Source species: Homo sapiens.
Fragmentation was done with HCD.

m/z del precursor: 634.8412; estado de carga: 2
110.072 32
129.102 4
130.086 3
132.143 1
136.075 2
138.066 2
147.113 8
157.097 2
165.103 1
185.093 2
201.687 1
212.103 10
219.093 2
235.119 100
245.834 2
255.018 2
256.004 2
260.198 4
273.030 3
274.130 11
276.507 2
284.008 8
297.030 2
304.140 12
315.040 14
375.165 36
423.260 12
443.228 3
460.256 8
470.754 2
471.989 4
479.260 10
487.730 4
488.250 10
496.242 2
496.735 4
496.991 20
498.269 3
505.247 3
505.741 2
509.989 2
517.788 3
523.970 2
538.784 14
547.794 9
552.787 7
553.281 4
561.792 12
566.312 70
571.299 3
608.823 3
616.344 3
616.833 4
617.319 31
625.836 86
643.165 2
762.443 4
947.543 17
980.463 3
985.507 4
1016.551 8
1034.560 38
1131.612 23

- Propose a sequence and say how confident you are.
  HPSGQKPNYIK
Reliability: almost certain
Lower-ranked matches: n/a

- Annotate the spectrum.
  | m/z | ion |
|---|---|
| 235.119 | b2 |
| 625.836 | parent-H2O(2+) |
| 566.312 | y10(2+) |
| 1034.560 | y9 |
| 375.165 | internal PNY |
| 110.072 | immonium H |
| 617.319 | b6-H2O |
| 1131.612 | y10 |
| 947.543 | y8 |
| 304.140 | b3-H2O |
| 561.792 | b10(2+) |
| 423.260 | y3 |
| 212.103 | internal PN |
| 488.250 | internal PNYI |
| 1016.551 | y9-H2O |
| 147.113 | y1 |
| 552.787 | b10-H2O(2+) |
| 260.198 | y2 |
| 553.281 | b10-NH3(2+) |
| 129.102 | y1-H2O |
| 762.443 | y6 |
| 496.735 | b9-NH3(2+) |
| 517.788 | y9(2+) |
| 498.269 | internal PSGQK |
| 130.086 | y1-NH3 |
| 505.247 | b9(2+) |
| 496.242 | b9-H2O(2+) |
| 157.097 | internal PS-CO |
| 185.093 | internal PS |
| 136.075 | immonium Y |

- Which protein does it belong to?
  Protein SEC13 homolog (SEC13, P55735), residues 170 to 180.

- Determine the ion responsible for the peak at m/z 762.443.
  m/z 762.443 corresponds to y6, i.e. the last 6 residues (KPNYIK), charge 1+.

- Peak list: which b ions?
  b2, b9 and b10.

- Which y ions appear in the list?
  y1, y2, y3, y6, y8, y9 and y10.